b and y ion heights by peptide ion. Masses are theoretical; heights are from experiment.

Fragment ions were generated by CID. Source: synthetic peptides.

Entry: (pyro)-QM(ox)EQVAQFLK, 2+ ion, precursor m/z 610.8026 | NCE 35
picco 259.07: 17 b2; picco 260.20: 19 y2; picco 353.22: 2 y6 2+; picco 388.12: 21 b3; picco 407.27: 100 y3; picco 417.25: 6 y7 2+;
picco 481.77: 16 y8 2+; picco 516.18: 91 b4; picco 535.32: 85 y4; picco 555.29: 4 y9 2+; picco 606.36: 14 y5; picco 615.24: 31 b5;
picco 686.28: 77 b6; picco 705.43: 50 y6; picco 814.34: 25 b7; picco 833.49: 15 y7; picco 961.41: 44 b8; picco 962.53: 25 y8;
picco 1074.49: 98 b9

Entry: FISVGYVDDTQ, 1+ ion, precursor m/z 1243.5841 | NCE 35
picco 363.15: 2 y3; picco 447.26: 3 b4; picco 478.18: 10 y4; picco 504.28: 4 b5; picco 577.25: 15 y5; picco 667.34: 7 b6;
picco 740.31: 14 y6; picco 766.41: 23 b7; picco 797.33: 45 y7; picco 881.44: 23 b8; picco 896.40: 44 y8; picco 983.43: 100 y9;
picco 996.47: 41 b9; picco 1096.52: 5 y10; picco 1097.52: 90 b10

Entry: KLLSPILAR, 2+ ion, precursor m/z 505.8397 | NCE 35
picco 175.12: 2 y1; picco 242.19: 9 b2; picco 246.16: 1 y2; picco 285.19: 2 y5 2+; picco 355.27: 10 b3; picco 359.24: 3 y3;
picco 442.30: 13 b4; picco 472.32: 2 y4; picco 569.38: 52 y5; picco 652.44: 1 b6; picco 656.41: 57 y6; picco 765.52: 2 b7;
picco 769.49: 100 y7; picco 836.56: 2 b8; picco 882.58: 57 y8

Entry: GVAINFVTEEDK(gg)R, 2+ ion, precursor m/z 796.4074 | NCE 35
picco 228.13: 3 b3; picco 341.22: 4 b4; picco 417.26: 53 y2; picco 446.21: 3 y6 2+; picco 455.26: 2 b5; picco 532.28: 14 y3;
picco 569.28: 2 y8 2+; picco 602.33: 8 b6; picco 626.30: 11 y9 2+; picco 661.33: 29 y4; picco 682.84: 23 y10 2+; picco 701.40: 12 b7;
picco 709.35: 5 b12 2+; picco 718.36: 21 y11 2+; picco 767.90: 5 y12 2+; picco 790.37: 2 y5; picco 802.45: 2 b8; picco 891.42: 100 y6;
picco 931.49: 6 b9; picco 990.49: 61 y7; picco 1060.53: 4 b10; picco 1137.55: 36 y8; picco 1175.56: 14 b11; picco 1251.60: 48 y9;
picco 1364.68: 3 y10; picco 1417.70: 5 b12; picco 1435.72: 1 y11

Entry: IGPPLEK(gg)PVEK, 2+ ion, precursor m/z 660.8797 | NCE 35
picco 422.23: 1 y6 2+; picco 472.28: 6 y4; picco 478.30: 2 b5; picco 527.30: 3 y8 2+; picco 575.83: 100 y9 2+; picco 604.34: 14 y10 2+;
picco 607.34: 3 b6; picco 714.41: 4 y5; picco 843.46: 2 y6; picco 849.48: 4 b7; picco 956.54: 2 y7; picco 1053.59: 5 y8;
picco 1174.65: 2 b10

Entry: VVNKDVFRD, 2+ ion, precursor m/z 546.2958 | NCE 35
picco 199.14: 10 b2; picco 290.15: 5 y2; picco 313.19: 8 b3; picco 326.16: 2 y5 2+; picco 390.21: 10 y6 2+; picco 401.73: 3 b7 2+;
picco 437.21: 19 y3; picco 441.28: 10 b4; picco 447.23: 89 y7 2+; picco 479.78: 41 b8 2+; picco 496.76: 50 y8 2+; picco 536.28: 31 y4;
picco 556.31: 12 b5; picco 651.31: 100 y5; picco 655.38: 9 b6; picco 779.40: 31 y6; picco 802.45: 5 b7; picco 893.45: 58 y7;
picco 992.52: 2 y8

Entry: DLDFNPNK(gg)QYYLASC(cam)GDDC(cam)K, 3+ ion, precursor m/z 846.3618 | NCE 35
picco 307.14: 29 y2; picco 344.15: 24 b3; picco 377.63: 10 y6 2+; picco 421.14: 1 y7 2+; picco 422.17: 16 y3; picco 456.66: 3 y8 2+;
picco 491.21: 18 b4; picco 513.20: 8 y9 2+; picco 529.75: 2 b8 2+; picco 537.20: 13 y4; picco 594.22: 66 y5; picco 605.26: 44 b5;
picco 675.31: 28 b10 2+; picco 676.27: 12 y11 2+; picco 702.31: 5 b6; picco 740.30: 10 y12 2+; picco 754.25: 60 y6; picco 756.84: 23 b11 2+;
picco 813.38: 57 b12 2+; picco 816.35: 11 b7; picco 841.28: 6 y7; picco 861.37: 5 y13 2+; picco 892.42: 29 b14 2+; picco 912.32: 100 y8;
picco 918.39: 11 y14 2+; picco 966.91: 60 y15 2+; picco 972.43: 20 b15 2+; picco 1000.94: 9 b16 2+; picco 1023.94: 40 y16 2+; picco 1025.40: 61 y9;
picco 1058.49: 27 b8; picco 1097.47: 40 y17 2+; picco 1115.97: 10 b18 2+; picco 1154.98: 17 y18 2+; picco 1186.55: 12 b9; picco 1188.47: 23 y10;
picco 1195.99: 14 b19 2+; picco 1349.61: 6 b10; picco 1351.53: 5 y11; picco 1512.68: 5 b11; picco 1625.76: 3 b12; picco 1696.80: 3 b13

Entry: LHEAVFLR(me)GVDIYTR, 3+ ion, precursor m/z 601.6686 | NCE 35
picco 251.15: 13 b2; picco 380.19: 5 b3; picco 490.79: 1 b8 2+; picco 550.30: 1 b5; picco 552.31: 8 y4; picco 553.82: 3 y9 2+;
picco 568.83: 1 b10 2+; picco 626.35: 4 b11 2+; picco 627.35: 5 y10 2+; picco 667.34: 1 y5; picco 676.89: 7 y11 2+; picco 712.41: 23 y12 2+;
picco 776.93: 100 y13 2+; picco 823.43: 1 y7; picco 845.46: 2 y14 2+